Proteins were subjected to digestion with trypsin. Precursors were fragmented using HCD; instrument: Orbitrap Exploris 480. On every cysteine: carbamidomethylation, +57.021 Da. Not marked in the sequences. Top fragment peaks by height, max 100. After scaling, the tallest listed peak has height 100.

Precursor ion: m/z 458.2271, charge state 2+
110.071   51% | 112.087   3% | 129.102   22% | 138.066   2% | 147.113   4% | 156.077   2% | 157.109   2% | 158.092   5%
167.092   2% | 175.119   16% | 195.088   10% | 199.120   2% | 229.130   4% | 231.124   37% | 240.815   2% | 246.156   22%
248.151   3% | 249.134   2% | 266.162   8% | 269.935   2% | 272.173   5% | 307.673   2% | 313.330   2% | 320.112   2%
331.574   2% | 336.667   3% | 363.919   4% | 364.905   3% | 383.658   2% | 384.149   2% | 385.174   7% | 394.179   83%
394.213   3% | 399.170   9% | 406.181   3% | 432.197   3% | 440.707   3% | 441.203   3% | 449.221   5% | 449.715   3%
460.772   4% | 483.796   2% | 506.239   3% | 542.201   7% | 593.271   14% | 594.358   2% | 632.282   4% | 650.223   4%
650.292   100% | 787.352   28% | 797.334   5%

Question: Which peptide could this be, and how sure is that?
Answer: KHGSMEAR
Match probability: 99%

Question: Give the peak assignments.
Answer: 175.119 (y1) | 246.156 (y2) | 506.239 (y4) | 593.271 (y5) | 650.292 (y6) | 787.352 (y7) | 394.179 (y7^2) | 266.162 (b2) | 157.109 (y1-H2O) | 158.092 (y1-NH3) | 229.130 (y2-NH3) | 632.282 (y6-H2O) | 385.174 (y7-H2O^2) | 248.151 (b2-H2O) | 249.134 (b2-NH3) | 449.221 (prec-H2O^2) | 449.715 (prec-NH3^2) | 167.092 (internal-HG-CO) | 195.088 (internal-HG) | 110.071 (imm(H)) | 112.087 (imm(R-NH3))

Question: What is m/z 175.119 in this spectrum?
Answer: The signal at m/z 175.119 corresponds to y1, namely the last residue (R), charge 1+.

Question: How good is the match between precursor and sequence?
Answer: Computed m/z 458.2269, giving +0.5 ppm error.

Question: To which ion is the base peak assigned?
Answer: The signal at m/z 650.292 is annotated y6: the last 6 residues (GSMEAR), charge 1+.